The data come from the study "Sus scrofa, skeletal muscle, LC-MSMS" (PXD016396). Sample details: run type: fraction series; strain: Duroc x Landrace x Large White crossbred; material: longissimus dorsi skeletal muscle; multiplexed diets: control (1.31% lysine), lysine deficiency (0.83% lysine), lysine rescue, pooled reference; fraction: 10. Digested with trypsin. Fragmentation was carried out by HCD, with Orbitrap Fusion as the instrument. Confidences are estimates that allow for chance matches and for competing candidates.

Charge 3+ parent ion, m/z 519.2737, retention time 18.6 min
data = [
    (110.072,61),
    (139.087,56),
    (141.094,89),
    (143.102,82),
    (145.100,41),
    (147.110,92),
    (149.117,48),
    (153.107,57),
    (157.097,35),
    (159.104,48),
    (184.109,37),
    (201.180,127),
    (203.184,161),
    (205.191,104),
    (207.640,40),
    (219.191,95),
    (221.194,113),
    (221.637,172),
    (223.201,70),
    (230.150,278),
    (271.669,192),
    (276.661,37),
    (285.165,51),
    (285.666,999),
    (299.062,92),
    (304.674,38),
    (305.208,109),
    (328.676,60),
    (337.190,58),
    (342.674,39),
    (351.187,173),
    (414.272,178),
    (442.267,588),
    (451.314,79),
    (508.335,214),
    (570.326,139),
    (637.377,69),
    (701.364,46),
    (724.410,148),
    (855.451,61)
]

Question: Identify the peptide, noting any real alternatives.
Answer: (itraq8)-HQMMSEGK(itraq8)
Chance of being right: 99%
Competing matches: none

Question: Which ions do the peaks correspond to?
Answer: {"y1": 451.314, "y2": 508.335, "y3": 637.377, "y4": 724.410, "y5": 855.451, "b1": 442.267, "b1 2+": 221.637, "b2": 570.326, "b2 2+": 285.666, "b3": 701.364, "b3 2+": 351.187, "b2-H2O 2+": 276.661, "b3-NH3 2+": 342.674, "a1": 414.272, "imm H": 110.072, "cleaved tag": 305.208}

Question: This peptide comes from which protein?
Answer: Titin (A0A480SN35), residues 7732 to 7739 (shared; other genes: 18).